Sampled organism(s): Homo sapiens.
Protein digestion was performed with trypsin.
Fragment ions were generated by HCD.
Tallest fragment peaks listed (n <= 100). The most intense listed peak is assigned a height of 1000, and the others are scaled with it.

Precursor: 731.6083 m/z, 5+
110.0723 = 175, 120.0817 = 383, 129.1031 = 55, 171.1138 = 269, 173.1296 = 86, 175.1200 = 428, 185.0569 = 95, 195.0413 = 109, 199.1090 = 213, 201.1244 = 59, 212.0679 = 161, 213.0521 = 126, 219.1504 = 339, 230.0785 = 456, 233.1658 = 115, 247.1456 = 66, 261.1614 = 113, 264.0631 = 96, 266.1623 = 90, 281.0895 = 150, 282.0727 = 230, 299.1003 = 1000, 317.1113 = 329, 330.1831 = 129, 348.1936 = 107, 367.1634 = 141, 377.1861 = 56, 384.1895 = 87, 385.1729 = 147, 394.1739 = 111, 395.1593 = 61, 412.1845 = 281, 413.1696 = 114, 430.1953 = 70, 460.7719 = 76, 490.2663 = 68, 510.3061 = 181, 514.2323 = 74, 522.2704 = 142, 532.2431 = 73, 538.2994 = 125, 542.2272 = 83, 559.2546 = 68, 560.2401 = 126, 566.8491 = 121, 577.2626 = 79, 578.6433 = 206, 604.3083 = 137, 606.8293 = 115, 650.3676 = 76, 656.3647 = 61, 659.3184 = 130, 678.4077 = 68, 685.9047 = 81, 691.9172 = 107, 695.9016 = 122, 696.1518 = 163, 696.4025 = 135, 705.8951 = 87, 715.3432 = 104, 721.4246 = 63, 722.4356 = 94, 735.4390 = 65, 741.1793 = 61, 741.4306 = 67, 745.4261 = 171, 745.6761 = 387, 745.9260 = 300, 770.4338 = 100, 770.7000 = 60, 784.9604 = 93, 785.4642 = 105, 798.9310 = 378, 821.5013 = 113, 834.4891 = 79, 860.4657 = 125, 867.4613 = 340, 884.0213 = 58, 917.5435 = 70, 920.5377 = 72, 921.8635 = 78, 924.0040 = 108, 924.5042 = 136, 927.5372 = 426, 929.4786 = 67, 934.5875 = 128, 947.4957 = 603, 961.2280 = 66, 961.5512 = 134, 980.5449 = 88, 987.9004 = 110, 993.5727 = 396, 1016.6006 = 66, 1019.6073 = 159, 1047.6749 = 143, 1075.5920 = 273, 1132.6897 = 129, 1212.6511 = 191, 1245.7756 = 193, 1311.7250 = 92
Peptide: DNSLFVPTPVQRGALVLIHGEVVHKSKQNLSDR
Certainty: near certain, 99%
Close rivals: none in contention
Precursor error: +6.8 ppm
Protein match: Phytanoyl-CoA dioxygenase domain-containing protein 1 (PHYHD1, Q5SRE7)
Residues: 223-255
Taxon: Homo sapiens
Stretches of unproven order: D1-N2, P7-T8, P9-V16, G20-E21, K27-Q28, L30-D32
Peak annotations: imm. H 110.0723, imm. F 120.0817, internal PT-28 171.1138, internal SL-28 173.1296, y(1) 175.1200, internal PT 199.1090, internal SL 201.1244, b(2)-18 212.0679, b(2)-17 213.0521, internal FV-28 219.1504, b(2) 230.0785, internal LF-28 233.1658, internal FV 247.1456, internal LF 261.1614, internal HK 266.1623, b(3)-18 299.1003, b(3) 317.1113, internal SLF-18 330.1831, internal SLF 348.1936, b(4)-18 412.1845, b(4)-17 413.1696, b(4) 430.1953, y(4) 490.2663, y(9)^2 538.2994, b(5)-18 559.2546, b(5)-17 560.2401, b(5) 577.2626, y(15)^3 578.6433, y(5) 604.3083, y(10)^2 606.8293, y(11)^2 656.3647, y(12)^2 705.8951, y(6)-17 715.3432, y(14)^2 798.9310, y(7) 860.4657, y(15)^2 867.4613, y(16)^2 924.0040, y(16)^2+i 924.5042, y(25)^3 927.5372, y(8)-18 929.4786, y(8) 947.4957, y(17)^2 980.5449, y(27)^3 993.5727, y(9) 1075.5920, y(10) 1212.6511, y(11) 1311.7250